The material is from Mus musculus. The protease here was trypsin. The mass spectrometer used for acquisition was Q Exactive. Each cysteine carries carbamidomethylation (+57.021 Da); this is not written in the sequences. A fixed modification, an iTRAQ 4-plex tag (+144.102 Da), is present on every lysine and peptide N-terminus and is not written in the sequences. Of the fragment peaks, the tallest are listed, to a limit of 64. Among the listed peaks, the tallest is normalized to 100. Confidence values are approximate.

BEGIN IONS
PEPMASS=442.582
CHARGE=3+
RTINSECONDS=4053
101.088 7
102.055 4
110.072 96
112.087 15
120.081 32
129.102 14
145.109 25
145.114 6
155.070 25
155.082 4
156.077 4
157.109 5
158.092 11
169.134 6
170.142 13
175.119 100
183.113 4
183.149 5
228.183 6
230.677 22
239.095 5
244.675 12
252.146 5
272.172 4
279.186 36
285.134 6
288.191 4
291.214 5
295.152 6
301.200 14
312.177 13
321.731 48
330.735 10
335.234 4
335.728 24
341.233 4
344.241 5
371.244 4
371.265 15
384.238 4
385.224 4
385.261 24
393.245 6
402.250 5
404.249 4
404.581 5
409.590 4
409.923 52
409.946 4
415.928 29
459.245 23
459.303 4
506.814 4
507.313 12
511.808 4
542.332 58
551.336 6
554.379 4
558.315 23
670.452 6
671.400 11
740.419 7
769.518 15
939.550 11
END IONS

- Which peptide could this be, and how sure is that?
  AKS(+79.97)IVFHR
Estimated confidence: very high, 99%

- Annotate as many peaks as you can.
  y1 175.12
y2 312.18
y3 459.25
y4 558.32
y5 671.40
b2++ 244.68
y1-H2O 157.11
y1-NH3 158.09
y2-NH3 295.15
y6-H3PO4 740.42
y7-H3PO4++ 506.81
b3-H3PO4++ 279.19
b4-H3PO4 670.45
b4-H3PO4++ 335.73
b5-H3PO4 769.52
b5-H3PO4++ 385.26
p-H3PO4+++ 409.92
internal-FH 285.13
immonium H 110.07
immonium R-NH3 112.09
immonium F 120.08
intact tag 145.11

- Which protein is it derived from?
  GTP-binding nuclear protein Ran (Ran, P62827), residues 133 to 140; it is shared, with other genes numbering 1.

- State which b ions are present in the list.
  b2.

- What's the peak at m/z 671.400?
  Identity of m/z 671.400: y5 - the last 5 residues (IVFHR), charge 1+.

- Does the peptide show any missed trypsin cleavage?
  It contains 1, located after K2.